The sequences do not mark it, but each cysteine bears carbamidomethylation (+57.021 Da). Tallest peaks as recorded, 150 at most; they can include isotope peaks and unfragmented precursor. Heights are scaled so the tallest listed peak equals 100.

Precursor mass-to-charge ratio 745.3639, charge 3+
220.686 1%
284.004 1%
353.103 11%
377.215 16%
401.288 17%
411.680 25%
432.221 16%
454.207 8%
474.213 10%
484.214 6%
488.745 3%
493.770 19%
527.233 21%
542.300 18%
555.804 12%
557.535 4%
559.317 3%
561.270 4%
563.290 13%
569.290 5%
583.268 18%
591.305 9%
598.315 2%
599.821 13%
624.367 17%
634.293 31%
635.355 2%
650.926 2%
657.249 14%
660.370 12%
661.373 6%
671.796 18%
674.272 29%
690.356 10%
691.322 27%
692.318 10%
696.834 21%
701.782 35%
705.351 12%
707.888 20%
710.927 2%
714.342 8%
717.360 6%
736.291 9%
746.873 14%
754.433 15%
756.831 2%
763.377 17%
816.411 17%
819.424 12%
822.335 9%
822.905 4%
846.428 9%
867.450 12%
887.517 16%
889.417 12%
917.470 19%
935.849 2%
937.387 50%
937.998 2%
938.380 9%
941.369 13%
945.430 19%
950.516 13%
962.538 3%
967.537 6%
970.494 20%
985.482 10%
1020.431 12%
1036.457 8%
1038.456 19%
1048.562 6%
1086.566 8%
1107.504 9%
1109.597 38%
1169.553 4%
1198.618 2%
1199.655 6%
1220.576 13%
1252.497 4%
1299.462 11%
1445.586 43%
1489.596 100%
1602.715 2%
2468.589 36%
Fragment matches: 432.221 [y3] | 634.293 [y5] | 691.322 [y6] | 411.680 [y7^2+] | 937.387 [y8] | 1036.457 [y9] | 1107.504 [y10] | 1220.576 [y11] | 816.411 [b8] | 1109.597 [b11-H2O]
Call: IPSAVGYQPTLAVDMGAMQER, 90%
Molecular formula: C96H156N26O31S2
Precursor error: -7.7 ppm
Backbone bonds with an ion: 9 of 20
Residues whose order the peaks leave open: I1-Q8, P9-T10, A17-M18, Q19-R21

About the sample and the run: Biological source: Periconia digitata. Sample conditions: strain: Y3 (CNCM I-4278); material: mycelium. The protease here was trypsin. Measurements were performed with timsTOF Pro as the instrument.